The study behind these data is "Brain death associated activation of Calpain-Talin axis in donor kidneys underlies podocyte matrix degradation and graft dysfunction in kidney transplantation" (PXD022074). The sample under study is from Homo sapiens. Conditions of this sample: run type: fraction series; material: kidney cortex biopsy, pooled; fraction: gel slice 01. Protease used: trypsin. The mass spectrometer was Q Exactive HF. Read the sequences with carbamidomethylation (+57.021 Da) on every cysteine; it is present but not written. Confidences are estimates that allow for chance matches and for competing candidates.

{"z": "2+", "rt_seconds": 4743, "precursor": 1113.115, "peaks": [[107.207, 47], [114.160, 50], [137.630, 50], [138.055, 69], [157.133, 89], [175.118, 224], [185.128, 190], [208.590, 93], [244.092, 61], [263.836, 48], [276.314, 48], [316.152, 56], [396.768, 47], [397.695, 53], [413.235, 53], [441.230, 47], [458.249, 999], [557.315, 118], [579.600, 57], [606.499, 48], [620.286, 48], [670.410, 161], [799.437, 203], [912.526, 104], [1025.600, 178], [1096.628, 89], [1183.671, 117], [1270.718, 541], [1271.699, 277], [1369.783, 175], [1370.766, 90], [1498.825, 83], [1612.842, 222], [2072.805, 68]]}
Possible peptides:
  ALLDSLNEVSSALLELVPWR (confidence 99%)
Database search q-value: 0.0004 | Protein match: Dystonin (DST, Q03001) | Location: 5774-5793 | Organism: Homo sapiens | Neutral mass: 2224.215 Da
Fragment annotation: 458.249 is y3; 1270.718 is y11; 175.118 is y1; 1612.842 is y14; 799.437 is y6; 185.128 is b2; 1025.600 is y8; 1369.783 is y12; 670.410 is y5; 557.315 is y4; 1183.671 is y10; 912.526 is y7; 157.133 is a2; 1498.825 is y13; 244.092 is internal-NE; 316.152 is internal-LDS; 413.235 is b4; 441.230 is y3-NH3